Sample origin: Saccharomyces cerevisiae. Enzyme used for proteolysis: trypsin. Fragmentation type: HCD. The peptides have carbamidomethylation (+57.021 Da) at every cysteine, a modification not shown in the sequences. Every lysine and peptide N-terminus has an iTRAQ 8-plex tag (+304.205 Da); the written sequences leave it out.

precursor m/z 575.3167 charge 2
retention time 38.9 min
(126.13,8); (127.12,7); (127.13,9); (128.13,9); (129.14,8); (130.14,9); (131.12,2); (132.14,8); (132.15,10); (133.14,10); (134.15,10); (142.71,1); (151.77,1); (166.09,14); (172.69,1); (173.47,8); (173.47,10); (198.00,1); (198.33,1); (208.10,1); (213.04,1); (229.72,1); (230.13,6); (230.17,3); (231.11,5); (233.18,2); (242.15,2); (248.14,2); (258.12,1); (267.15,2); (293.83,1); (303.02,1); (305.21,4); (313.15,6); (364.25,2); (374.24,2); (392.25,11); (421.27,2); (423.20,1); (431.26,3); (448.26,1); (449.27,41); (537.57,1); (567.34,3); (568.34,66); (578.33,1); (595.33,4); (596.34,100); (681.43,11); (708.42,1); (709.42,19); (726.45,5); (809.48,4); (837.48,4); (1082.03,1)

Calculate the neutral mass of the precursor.
The value is 1148.619 Da, the product of (m/z − 1.00728) and 2.

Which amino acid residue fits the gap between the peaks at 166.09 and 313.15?
gap=147.06; residue=phenylalanine (F); residue mass=147.07

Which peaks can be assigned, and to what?
166.09 (y1 +F), 313.15 (y2 +F), 392.25 (b1 +S), 449.27 (b2 +G), 596.34 (b3 +F), 709.42 (b4 +L), 837.48 (b5 +Q), 423.20 (y3-H2O), 431.26 (b2-H2O), 578.33 (b3-H2O), 364.25 (a1), 421.27 (a2), 568.34 (a3), 681.43 (a4), 809.48 (a5), 242.15 (LQ internal), 305.21 (intact tag)

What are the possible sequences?
SGFLQFF (0.99)